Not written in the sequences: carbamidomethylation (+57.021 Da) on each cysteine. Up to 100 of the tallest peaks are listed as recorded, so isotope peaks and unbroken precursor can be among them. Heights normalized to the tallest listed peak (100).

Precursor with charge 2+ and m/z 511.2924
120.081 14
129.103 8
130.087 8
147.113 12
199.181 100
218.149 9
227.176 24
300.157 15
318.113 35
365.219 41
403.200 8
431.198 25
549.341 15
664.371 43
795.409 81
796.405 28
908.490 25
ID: LLMDALFAK
Confidence: very strong
Chemical formula: C48H80N10O12S
Share of listed intensity explained: 98%
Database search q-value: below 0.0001
Protein: Hypothetical membrane protein (BruAb2_0639, Q577Y4)
Organism: Brucella abortus
Neutral mass: 1020.570 Da
Order taken from the database: A5-L6
Explained peaks: 147.113 (y1+ +K), 218.149 (y2+ +A), 365.219 (y3+ +F), 549.341 (y5+ +AL), 664.371 (y6+ +D), 795.409 (y7+ +M), 908.490 (y8+ +L), 227.176 (b2+ +LL), 129.103 (y1-H2O+), 130.087 (y1-NH3+), 199.181 (a2+), 300.157 (int DAL), 318.113 (int MDA), 431.198 (int LMDA), 120.081 (immonium F), 796.405 (y7+ M+1)

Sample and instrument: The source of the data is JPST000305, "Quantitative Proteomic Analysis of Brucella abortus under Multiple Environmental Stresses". Species sampled: Brucella abortus. Conditions of this sample: strain: 104-M; material: cells. Digestion was done with trypsin. Spectra were acquired on Q Exactive.